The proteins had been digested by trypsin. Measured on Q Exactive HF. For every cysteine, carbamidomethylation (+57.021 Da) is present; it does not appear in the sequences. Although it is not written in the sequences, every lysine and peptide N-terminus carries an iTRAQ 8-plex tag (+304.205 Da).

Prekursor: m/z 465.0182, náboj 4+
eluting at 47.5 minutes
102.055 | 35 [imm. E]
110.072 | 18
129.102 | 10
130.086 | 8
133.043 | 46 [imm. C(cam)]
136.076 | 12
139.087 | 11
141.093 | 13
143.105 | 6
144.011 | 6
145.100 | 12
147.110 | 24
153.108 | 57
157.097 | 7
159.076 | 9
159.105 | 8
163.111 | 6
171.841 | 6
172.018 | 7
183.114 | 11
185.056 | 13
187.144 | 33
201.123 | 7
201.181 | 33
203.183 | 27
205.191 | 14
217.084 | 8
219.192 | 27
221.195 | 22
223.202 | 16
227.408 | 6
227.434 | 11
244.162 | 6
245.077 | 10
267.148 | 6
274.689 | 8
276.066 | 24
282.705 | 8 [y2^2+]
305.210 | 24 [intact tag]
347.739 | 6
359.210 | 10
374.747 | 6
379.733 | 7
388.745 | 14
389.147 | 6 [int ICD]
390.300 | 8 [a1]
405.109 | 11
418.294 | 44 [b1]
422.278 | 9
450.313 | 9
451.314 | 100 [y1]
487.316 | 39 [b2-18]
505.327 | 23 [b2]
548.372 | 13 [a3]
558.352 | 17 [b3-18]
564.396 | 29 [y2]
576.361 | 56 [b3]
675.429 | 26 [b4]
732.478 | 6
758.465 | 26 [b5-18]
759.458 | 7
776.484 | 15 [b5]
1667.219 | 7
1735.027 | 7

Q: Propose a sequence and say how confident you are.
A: {"LSAVTICDELK": "99%"}

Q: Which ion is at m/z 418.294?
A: What appears at m/z 418.294 is b1, namely the first residue (L), charge 1+.

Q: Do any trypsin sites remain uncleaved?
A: None were missed.